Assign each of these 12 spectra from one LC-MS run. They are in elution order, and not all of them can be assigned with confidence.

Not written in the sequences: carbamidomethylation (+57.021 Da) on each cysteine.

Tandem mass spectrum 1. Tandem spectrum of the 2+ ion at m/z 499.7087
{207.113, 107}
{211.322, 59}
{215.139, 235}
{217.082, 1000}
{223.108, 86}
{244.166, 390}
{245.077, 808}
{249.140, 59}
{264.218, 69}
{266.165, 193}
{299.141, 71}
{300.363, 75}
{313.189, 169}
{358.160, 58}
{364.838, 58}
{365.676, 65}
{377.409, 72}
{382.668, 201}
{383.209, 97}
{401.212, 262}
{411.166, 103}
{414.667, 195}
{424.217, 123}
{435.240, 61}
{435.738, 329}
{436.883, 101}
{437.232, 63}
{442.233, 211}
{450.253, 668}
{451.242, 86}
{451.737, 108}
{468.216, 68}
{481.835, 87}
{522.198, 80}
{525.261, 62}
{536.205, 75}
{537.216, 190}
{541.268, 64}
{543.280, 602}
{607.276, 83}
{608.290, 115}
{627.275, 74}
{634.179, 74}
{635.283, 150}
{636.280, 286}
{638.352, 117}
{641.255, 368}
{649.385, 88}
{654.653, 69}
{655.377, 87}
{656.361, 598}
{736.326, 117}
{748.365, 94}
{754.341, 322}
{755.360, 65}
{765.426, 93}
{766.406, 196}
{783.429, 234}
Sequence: DELTES[+79.9663]PK
Probability: 99%
Alternatives: none
Peak annotations: y2 at 244.166 | y3 at 411.166 | y5 at 641.255 | y6 at 754.341 | b2 at 245.077 | b3 at 358.160 | y3-H3PO4 at 313.189 | y4-H3PO4 at 442.233 | y4-H2O at 522.198 | y5-H3PO4 at 543.280 | y6-H3PO4 at 656.361 | y6-H2O at 736.326 | a2 at 217.082 | LT internal at 215.139

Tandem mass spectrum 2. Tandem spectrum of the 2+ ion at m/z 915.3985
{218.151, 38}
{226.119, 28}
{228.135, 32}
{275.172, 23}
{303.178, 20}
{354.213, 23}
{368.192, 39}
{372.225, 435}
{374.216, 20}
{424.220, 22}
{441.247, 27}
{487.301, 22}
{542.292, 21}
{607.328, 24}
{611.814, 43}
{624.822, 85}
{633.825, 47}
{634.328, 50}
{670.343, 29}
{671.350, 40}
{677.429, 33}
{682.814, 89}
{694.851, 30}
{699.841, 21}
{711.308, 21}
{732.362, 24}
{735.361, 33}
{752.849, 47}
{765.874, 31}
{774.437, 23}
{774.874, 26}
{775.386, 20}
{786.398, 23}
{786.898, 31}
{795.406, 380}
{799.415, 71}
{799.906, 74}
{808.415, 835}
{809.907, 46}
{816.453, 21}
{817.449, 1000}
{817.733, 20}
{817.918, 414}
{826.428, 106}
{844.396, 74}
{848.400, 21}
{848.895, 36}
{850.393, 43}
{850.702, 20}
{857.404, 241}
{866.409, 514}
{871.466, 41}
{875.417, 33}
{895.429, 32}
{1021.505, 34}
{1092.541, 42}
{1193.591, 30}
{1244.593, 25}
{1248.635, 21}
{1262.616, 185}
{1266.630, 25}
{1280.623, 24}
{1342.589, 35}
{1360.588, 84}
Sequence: LNAS[+79.9663]PAAREEATS[+79.9663]PGAK
Probability: 99%
Alternatives: none
Peak annotations: y2 at 218.151 | y3 at 275.172 | y4 at 372.225 | y7 at 711.308 | y13++ at 682.814 | b2 at 228.135 | y4-H2O at 354.213 | y5-H3PO4 at 441.247 | y6-H3PO4 at 542.292 | y13-H3PO4++ at 633.825 | y15-H3PO4++ at 752.849 | b4-H3PO4 at 368.192 | b10-H3PO4 at 1021.505 | b11-H3PO4 at 1092.541 | b12-H3PO4 at 1193.591 | b13-H3PO4 at 1360.588 | precursor-H3PO4++ at 866.409 | PGA internal at 226.119 | y13-H3PO4++ isotope at 634.328

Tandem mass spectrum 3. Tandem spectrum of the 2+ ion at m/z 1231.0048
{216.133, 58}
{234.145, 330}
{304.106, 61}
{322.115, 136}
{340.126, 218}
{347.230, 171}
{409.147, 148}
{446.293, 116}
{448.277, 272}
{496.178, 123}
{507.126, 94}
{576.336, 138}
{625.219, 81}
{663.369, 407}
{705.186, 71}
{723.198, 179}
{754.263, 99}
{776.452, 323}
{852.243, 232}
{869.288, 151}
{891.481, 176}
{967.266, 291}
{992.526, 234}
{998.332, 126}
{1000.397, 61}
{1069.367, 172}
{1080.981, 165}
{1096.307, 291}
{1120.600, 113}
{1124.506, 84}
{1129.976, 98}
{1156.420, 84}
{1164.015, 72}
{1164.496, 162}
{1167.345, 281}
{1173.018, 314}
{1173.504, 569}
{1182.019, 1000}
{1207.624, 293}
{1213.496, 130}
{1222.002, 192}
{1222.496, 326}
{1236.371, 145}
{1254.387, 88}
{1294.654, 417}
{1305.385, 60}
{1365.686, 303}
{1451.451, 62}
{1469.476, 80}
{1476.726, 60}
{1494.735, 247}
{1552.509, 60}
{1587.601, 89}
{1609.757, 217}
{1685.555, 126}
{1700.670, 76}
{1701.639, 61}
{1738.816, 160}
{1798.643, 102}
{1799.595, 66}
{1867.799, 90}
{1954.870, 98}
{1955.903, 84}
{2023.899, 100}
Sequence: DSHS[+79.9663]SEEDEASSQTDLSQTISK
Probability: 98%
Alternatives: none
Peak annotations: y2 at 234.145 | y3 at 347.230 | y4 at 448.277 | y5 at 576.336 | y6 at 663.369 | y7 at 776.452 | y8 at 891.481 | y9 at 992.526 | y10 at 1120.600 | y11 at 1207.624 | y12 at 1294.654 | y13 at 1365.686 | y14 at 1494.735 | y15 at 1609.757 | y16 at 1738.816 | y18 at 1954.870 | y20++ at 1129.976 | y21++ at 1173.504 | b3 at 340.126 | b4 at 507.126 | b6 at 723.198 | b7 at 852.243 | b8 at 967.266 | b9 at 1096.307 | b10 at 1167.345 | b11 at 1254.387 | b13 at 1469.476 | b15 at 1685.555 | b16 at 1798.643 | y2-H2O at 216.133 | y14-H2O at 1476.726 | y19-H3PO4 at 2023.899 | y20-H3PO4++ at 1080.981 | y21-H3PO4++ at 1124.506 | y21-H2O++ at 1164.496 | b3-H2O at 322.115 | b4-H3PO4 at 409.147 | b5-H3PO4 at 496.178 | b6-H3PO4 at 625.219 | b6-H2O at 705.186 | b7-H3PO4 at 754.263 | b8-H3PO4 at 869.288 | b9-H3PO4 at 998.332 | b10-H3PO4 at 1069.367 | b11-H3PO4 at 1156.420 | b11-H2O at 1236.371 | b13-H2O at 1451.451 | b14-H2O at 1552.509 | b16-H3PO4 at 1700.670 | precursor-H3PO4++ at 1182.019 | precursor-H2O++ at 1222.002 | precursor-NH3++ at 1222.496

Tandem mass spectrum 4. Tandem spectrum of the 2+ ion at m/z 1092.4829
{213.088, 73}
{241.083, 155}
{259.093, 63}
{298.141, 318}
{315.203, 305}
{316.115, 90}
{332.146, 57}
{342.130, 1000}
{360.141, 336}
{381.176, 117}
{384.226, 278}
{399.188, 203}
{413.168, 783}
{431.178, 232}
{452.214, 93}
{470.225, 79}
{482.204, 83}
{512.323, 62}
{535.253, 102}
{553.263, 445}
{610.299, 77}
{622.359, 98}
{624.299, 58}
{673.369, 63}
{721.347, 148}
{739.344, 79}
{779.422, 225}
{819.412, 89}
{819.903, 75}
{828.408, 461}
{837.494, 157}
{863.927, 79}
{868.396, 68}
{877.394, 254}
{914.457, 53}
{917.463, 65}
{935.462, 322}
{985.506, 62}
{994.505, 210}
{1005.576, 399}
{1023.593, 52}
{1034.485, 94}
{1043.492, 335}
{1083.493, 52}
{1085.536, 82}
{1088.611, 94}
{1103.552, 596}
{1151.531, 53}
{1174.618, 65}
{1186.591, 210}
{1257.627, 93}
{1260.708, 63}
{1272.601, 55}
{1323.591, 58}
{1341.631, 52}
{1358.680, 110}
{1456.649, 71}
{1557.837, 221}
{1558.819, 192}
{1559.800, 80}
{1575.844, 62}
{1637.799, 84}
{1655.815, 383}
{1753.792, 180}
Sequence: [+42.0106]-SETAPAETAT[+79.9663]PAPVEKS[+79.9663]PAK
Probability: 98%
Alternatives: none
Peak annotations: y3 at 315.203 | y4 at 482.204 | y5 at 610.299 | y6 at 739.344 | y8 at 935.462 | y10 at 1103.552 | y13 at 1456.649 | y16 at 1753.792 | y16++ at 877.394 | b2 at 259.093 | b3 at 360.141 | b4 at 431.178 | y4-H3PO4 at 384.226 | y5-H3PO4 at 512.323 | y10-H3PO4 at 1005.576 | y10-H2O at 1085.536 | y11-H3PO4 at 1186.591 | y12-H3PO4 at 1257.627 | y13-H3PO4 at 1358.680 | y16-H3PO4 at 1655.815 | y16-H3PO4++ at 828.408 | y16-H2O++ at 868.396 | y17-H3PO4++ at 863.927 | y18-H3PO4++ at 914.457 | b2-H2O at 241.083 | b3-H2O at 342.130 | b4-H2O at 413.168 | b12-H3PO4 at 1151.531 | a3 at 332.146 | precursor-H3PO4++ at 1043.492 | PAE internal at 298.141 | ETAP internal at 399.188 | PAETA internal at 470.225 | PAPVEK internal at 622.359

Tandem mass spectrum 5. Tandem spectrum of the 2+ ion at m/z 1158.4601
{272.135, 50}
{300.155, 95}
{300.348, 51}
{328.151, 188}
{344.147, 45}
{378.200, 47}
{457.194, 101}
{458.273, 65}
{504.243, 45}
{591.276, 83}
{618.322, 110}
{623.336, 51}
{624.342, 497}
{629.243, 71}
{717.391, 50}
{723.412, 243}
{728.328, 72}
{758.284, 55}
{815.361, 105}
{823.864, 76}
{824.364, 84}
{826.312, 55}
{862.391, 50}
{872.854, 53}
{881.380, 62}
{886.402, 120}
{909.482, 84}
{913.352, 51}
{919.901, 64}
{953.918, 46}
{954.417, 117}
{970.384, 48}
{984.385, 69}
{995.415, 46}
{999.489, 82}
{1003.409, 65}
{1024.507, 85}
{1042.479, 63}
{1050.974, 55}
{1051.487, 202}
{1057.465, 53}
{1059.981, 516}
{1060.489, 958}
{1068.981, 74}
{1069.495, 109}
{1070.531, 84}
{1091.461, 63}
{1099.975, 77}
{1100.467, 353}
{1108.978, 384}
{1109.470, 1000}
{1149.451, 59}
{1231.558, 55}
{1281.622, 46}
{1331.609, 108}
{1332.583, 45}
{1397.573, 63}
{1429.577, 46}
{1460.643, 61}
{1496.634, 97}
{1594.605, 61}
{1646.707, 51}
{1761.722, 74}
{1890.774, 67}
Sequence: [+42.0106]-ADVEDGEETCALASHSGS[+79.9663]SGSK
Probability: 60%
Alternatives: [+42.0106]-ADVEDGEETCALASHS[+79.9663]GSSGSK (confidence 25%); [+42.0106]-ADVEDGEETCALASHSGSSGS[+79.9663]K (confidence 10%)
Peak annotations for the leading candidate: y4 at 378.200 | y8 at 826.312 | y9 at 913.352 | y10 at 984.385 | y14 at 1429.577 | y17++ at 872.854 | b3 at 328.151 | b4 at 457.194 | b6 at 629.243 | b7 at 758.284 | y6-H3PO4 at 504.243 | y7-H3PO4 at 591.276 | y8-H3PO4 at 728.328 | y9-H3PO4 at 815.361 | y10-H3PO4 at 886.402 | y11-H3PO4 at 999.489 | y12-H3PO4 at 1070.531 | y14-H3PO4 at 1331.609 | y15-H3PO4 at 1460.643 | y17-H3PO4 at 1646.707 | y17-H3PO4++ at 823.864 | y18-H3PO4 at 1761.722 | y18-H3PO4++ at 881.380 | y19-H3PO4 at 1890.774 | y20-H3PO4++ at 995.415 | a3 at 300.155 | precursor-H3PO4++ at 1109.470 | precursor-H2O++ at 1149.451 | DVE internal at 344.147 | y17-H3PO4++ isotope at 824.364

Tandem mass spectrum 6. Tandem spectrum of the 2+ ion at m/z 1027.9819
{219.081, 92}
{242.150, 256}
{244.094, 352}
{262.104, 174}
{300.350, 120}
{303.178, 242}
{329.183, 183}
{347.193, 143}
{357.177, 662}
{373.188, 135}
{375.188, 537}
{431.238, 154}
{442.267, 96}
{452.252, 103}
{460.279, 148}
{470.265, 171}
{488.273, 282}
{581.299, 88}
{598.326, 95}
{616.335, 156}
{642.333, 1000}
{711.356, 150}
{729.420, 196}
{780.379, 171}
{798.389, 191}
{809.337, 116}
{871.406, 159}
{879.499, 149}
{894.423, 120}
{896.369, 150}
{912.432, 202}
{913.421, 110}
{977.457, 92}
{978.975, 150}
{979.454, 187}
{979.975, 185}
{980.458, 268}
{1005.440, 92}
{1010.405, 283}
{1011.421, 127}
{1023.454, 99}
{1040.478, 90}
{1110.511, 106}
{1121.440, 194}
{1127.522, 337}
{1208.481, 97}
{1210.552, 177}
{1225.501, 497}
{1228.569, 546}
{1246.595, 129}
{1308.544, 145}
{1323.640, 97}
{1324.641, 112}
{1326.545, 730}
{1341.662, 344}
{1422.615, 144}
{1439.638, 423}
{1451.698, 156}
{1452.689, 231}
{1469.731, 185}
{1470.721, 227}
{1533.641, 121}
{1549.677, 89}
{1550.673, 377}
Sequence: SSSLIQLTSQNSS[+79.9663]PNQQR
Probability: 99%
Alternatives: none
Peak annotations: y2 at 303.178 | y3 at 431.238 | y5 at 642.333 | y6 at 809.337 | y7 at 896.369 | y8 at 1010.405 | y10 at 1225.501 | y11 at 1326.545 | y12 at 1439.638 | b3 at 262.104 | b4 at 375.188 | b5 at 488.273 | b6 at 616.335 | b7 at 729.420 | y6-H3PO4 at 711.356 | y7-H3PO4 at 798.389 | y8-H3PO4 at 912.432 | y9-H3PO4 at 1040.478 | y9-NH3 at 1121.440 | y10-H3PO4 at 1127.522 | y10-NH3 at 1208.481 | y11-H3PO4 at 1228.569 | y11-H2O at 1308.544 | y12-H3PO4 at 1341.662 | y12-NH3 at 1422.615 | y13-H3PO4 at 1469.731 | y13-H2O at 1549.677 | y13-NH3 at 1550.673 | b3-H2O at 244.094 | b4-H2O at 357.177 | b5-H2O at 470.265 | b6-H2O at 598.326 | a4 at 347.193 | a5 at 460.279 | IQ internal at 242.150 | SLIQ internal at 442.267

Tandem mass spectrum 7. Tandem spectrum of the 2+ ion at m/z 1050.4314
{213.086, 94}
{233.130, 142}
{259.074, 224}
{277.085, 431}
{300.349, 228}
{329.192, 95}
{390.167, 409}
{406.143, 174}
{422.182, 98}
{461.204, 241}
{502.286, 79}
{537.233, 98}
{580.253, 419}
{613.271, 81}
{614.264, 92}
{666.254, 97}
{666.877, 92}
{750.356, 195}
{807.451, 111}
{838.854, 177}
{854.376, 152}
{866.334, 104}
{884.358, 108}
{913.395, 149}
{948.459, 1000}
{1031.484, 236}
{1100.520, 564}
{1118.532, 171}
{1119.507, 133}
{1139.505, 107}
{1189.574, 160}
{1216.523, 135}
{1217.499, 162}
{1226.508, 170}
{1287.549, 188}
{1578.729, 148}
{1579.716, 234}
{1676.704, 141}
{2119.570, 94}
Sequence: EM[+15.9949]FPYEAST[+79.9663]PTGISASCR
Probability: 95%
Alternatives: none
Peak annotations: y3 at 422.182 | y5 at 580.253 | y7 at 750.356 | y9 at 948.459 | y11 at 1216.523 | y12 at 1287.549 | y15 at 1676.704 | y15++ at 838.854 | b2 at 277.085 | b7 at 884.358 | y10-H3PO4 at 1031.484 | y11-H3PO4 at 1118.532 | y12-H3PO4 at 1189.574 | y15-H3PO4 at 1578.729 | b2-CH4SO at 213.086 | b2-H2O at 259.074 | b3-H2O at 406.143 | b5-H2O at 666.254 | b7-H2O at 866.334 | PYE internal at 390.167 | PYEA internal at 461.204 | FPYE internal at 537.233

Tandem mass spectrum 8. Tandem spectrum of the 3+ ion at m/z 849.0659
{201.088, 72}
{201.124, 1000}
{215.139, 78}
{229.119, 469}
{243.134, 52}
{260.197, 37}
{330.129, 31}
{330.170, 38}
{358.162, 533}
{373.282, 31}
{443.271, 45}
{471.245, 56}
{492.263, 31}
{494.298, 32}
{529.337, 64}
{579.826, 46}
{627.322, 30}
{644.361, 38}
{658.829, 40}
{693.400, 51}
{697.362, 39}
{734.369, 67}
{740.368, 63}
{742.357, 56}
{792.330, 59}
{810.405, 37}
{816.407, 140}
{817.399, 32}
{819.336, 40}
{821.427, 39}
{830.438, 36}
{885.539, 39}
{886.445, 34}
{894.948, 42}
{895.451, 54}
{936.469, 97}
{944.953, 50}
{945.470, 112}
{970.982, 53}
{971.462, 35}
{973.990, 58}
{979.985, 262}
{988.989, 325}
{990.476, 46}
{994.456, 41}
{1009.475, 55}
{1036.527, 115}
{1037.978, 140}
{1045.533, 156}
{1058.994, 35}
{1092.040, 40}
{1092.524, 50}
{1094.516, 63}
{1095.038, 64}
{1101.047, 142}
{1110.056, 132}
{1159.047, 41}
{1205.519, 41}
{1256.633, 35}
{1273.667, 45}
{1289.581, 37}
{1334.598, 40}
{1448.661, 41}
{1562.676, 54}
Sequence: DIEISTEEEKDTGDLKDS[+79.9663]SLLK
Probability: 50%
Alternatives: DIEISTEEEKDTGDLKDSS[+79.9663]LLK (confidence 45%)
Peak annotations for the leading candidate: y2 at 260.197 | y3 at 373.282 | y5 at 627.322 | y8++ at 492.263 | y17++ at 994.456 | y18++ at 1037.978 | y19++ at 1094.516 | y20++ at 1159.047 | b2 at 229.119 | b3 at 358.162 | b4 at 471.245 | b11 at 1289.581 | b14 at 1562.676 | y5-H3PO4 at 529.337 | y6-H3PO4 at 644.361 | y8-H3PO4 at 885.539 | y8-H3PO4++ at 443.271 | y11-H3PO4++ at 579.826 | y12-H3PO4 at 1273.667 | y15-H3PO4++ at 830.438 | y16-H3PO4++ at 894.948 | y17-H3PO4++ at 945.470 | y18-H3PO4++ at 988.989 | y19-H3PO4++ at 1045.533 | y20-H3PO4++ at 1110.056 | a2 at 201.124 | a3 at 330.170 | precursor-H3PO4+++ at 816.407 | IE-CO internal at 215.139 | IE internal at 243.134 | y16-H3PO4++ isotope at 895.451

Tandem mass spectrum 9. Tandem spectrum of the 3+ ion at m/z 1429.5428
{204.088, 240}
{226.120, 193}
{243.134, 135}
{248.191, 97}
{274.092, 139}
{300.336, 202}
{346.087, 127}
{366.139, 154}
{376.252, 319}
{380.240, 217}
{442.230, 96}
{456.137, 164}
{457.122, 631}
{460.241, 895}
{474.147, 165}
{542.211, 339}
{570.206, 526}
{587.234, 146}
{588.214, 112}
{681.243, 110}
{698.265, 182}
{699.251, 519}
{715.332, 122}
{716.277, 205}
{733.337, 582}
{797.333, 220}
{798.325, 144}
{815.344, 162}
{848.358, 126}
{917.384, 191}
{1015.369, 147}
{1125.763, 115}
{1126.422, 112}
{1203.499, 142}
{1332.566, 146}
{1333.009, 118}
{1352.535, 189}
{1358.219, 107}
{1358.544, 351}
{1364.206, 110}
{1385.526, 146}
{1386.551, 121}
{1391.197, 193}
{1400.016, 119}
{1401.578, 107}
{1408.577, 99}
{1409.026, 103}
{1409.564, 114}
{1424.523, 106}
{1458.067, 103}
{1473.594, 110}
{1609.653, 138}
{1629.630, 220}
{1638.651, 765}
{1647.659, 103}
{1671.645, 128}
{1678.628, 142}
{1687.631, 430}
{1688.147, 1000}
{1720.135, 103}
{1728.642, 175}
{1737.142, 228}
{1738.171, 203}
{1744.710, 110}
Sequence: QDDDLEVPAYEDIFRDEEEDEEHS[+79.9663]GNDS[+79.9663]DGSEPSEK
Probability: 60%
Alternatives: QDDDLEVPAY[+79.9663]EDIFRDEEEDEEHSGNDS[+79.9663]DGSEPSEK (confidence 25%)
Peak annotations for the leading candidate: y4 at 460.241 | y7 at 733.337 | y8 at 848.358 | y9 at 1015.369 | b4 at 474.147 | b5 at 587.234 | b6 at 716.277 | b7 at 815.344 | b28++ at 1720.135 | y4-H2O at 442.230 | y7-H2O at 715.332 | y9-H3PO4 at 917.384 | y12-H3PO4 at 1203.499 | y24-H3PO4++ at 1400.016 | y29-H3PO4++ at 1687.631 | b4-H2O at 456.137 | b4-NH3 at 457.122 | b5-NH3 at 570.206 | b6-H2O at 698.265 | b6-NH3 at 699.251 | b7-H2O at 797.333 | b7-NH3 at 798.325 | b22-H2O++ at 1332.566 | b23-NH3++ at 1401.578 | b29-H3PO4++ at 1728.642 | LE internal at 243.134 | DDD internal at 346.087 | y29-H3PO4++ isotope at 1688.147

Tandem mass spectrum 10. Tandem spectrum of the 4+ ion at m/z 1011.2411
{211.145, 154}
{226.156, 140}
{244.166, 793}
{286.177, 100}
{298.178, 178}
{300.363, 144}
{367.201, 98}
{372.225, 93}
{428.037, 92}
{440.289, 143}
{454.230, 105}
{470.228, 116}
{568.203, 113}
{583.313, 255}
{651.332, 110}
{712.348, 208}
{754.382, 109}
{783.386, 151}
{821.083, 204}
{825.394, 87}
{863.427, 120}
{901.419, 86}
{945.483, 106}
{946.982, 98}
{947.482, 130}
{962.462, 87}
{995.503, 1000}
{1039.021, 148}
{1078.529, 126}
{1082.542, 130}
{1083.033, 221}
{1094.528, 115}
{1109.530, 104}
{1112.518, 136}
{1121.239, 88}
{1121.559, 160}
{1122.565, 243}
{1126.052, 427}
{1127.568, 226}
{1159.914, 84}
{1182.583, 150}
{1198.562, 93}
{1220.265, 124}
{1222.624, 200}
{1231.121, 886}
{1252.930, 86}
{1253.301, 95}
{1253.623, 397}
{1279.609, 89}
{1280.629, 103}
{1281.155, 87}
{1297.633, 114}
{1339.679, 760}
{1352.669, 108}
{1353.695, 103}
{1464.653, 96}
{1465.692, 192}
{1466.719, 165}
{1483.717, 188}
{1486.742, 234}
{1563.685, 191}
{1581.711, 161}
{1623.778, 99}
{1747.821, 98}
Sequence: SVVS[+79.9663]DLEADDVKGSVPLSSSPPATHFPDETEITNPVPK
Probability: 85%
Alternatives: S[+79.9663]VVSDLEADDVKGSVPLSSSPPATHFPDETEITNPVPK (confidence 15%)
Peak annotations for the leading candidate: y2 at 244.166 | y4 at 440.289 | y12 at 1339.679 | y13 at 1486.742 | y17++ at 946.982 | y18++ at 995.503 | y19++ at 1039.021 | y20++ at 1082.542 | y21++ at 1126.052 | y22++ at 1182.583 | y23++ at 1231.121 | y23+++ at 821.083 | y26++ at 1352.669 | y35+++ at 1252.930 | b3 at 286.177 | b5 at 568.203 | b15 at 1581.711 | y2-H2O at 226.156 | b5-H3PO4 at 470.228 | b6-H3PO4 at 583.313 | b7-H3PO4 at 712.348 | b8-H3PO4 at 783.386 | b11-H3PO4 at 1112.518 | b13-H3PO4 at 1297.633 | b15-H3PO4 at 1483.717 | b15-H2O at 1563.685 | PL internal at 211.145 | PLS internal at 298.178 | PPAT internal at 367.201 | VKGS internal at 372.225 | PPATHF internal at 651.332 | y17++ isotope at 947.482

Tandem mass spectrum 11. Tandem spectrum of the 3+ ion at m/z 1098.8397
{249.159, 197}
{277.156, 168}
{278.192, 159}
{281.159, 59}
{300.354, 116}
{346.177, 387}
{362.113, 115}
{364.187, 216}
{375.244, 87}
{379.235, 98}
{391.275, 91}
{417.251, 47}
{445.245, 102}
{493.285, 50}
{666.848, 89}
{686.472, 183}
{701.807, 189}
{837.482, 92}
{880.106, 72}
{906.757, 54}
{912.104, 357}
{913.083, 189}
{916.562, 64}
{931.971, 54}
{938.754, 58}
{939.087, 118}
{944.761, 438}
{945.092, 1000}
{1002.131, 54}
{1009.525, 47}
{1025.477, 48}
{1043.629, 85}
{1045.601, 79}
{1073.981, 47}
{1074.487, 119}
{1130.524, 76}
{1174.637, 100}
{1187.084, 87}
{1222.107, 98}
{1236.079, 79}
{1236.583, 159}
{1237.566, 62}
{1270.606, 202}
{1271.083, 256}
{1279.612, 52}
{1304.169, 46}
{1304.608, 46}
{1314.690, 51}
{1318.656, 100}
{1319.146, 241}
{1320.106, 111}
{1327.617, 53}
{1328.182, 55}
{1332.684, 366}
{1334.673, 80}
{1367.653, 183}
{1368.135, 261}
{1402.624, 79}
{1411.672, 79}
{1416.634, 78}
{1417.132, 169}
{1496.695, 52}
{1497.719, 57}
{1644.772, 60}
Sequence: YLSVPPS[+79.9663]PNISTSESRS[+79.9663]PPEGDTTLFLSR
Probability: 30%
Alternatives: YLSVPPS[+79.9663]PNIS[+79.9663]TSESRSPPEGDTTLFLSR (confidence 20%); YLSVPPS[+79.9663]PNISTSES[+79.9663]RSPPEGDTTLFLSR (confidence 15%); YLSVPPS[+79.9663]PNISTS[+79.9663]ESRSPPEGDTTLFLSR (confidence 15%)
Peak annotations for the leading candidate: y7 at 837.482 | y9 at 1009.525 | y12 at 1332.684 | y12++ at 666.848 | y19++ at 1073.981 | y20++ at 1130.524 | y22++ at 1236.079 | y25++ at 1416.634 | b2 at 277.156 | b3 at 364.187 | y12-H2O at 1314.690 | y22-H3PO4++ at 1187.084 | y23-H3PO4++ at 1270.606 | y25-H3PO4++ at 1367.653 | b3-H2O at 346.177 | b4-H2O at 445.245 | b26-H3PO4++ at 1411.672 | a2 at 249.159 | PPS[+79.9663] internal at 362.113 | y19++ isotope at 1074.487 | y22++ isotope at 1236.583 | y25++ isotope at 1417.132

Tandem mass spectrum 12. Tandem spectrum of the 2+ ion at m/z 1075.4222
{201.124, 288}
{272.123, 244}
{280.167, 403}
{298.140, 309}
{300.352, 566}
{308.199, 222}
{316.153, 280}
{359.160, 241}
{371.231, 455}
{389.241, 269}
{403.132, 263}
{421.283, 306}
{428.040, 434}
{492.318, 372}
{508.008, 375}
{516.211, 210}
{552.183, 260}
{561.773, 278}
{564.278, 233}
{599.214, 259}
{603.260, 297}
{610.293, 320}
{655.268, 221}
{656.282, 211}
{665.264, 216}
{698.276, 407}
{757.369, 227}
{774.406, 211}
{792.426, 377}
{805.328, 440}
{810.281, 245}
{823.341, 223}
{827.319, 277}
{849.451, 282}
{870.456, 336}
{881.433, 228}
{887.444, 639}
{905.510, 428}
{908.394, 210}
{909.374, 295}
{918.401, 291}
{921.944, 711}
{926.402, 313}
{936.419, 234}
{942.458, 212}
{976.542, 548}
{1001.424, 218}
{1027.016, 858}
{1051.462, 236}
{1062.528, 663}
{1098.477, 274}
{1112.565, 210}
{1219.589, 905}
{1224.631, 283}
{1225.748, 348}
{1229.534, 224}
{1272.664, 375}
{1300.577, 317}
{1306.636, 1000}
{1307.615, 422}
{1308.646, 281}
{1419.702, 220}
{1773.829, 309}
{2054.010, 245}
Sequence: LSDSMMSALDLS[+79.9663]GNADDGVGD
Probability: 90%
Alternatives: none
Peak annotations: b2 at 201.124 | b3 at 316.153 | b6 at 665.264 | b8 at 823.341 | b9 at 936.419 | b10 at 1051.462 | y3-H2O at 272.123 | y11-H3PO4 at 1001.424 | y13-H3PO4 at 1229.534 | y14-H3PO4 at 1300.577 | b3-H2O at 298.140 | b5-H2O at 516.211 | b8-H2O at 805.328 | b9-H2O at 918.401

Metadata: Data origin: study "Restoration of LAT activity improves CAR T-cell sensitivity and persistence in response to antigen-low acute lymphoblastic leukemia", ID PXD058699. Material from Homo sapiens was analysed. The sample: strain: Jurkat (CD22BBz CAR clone) co-incubated with NALM6; material: cells; time: 15 min co-incubation; extract: phosphopeptides (TiO2 and Fe-NTA enrichment); fraction: high pH fraction 6. Cleavage enzyme: trypsin. Setup: Q Exactive HF-X, HCD.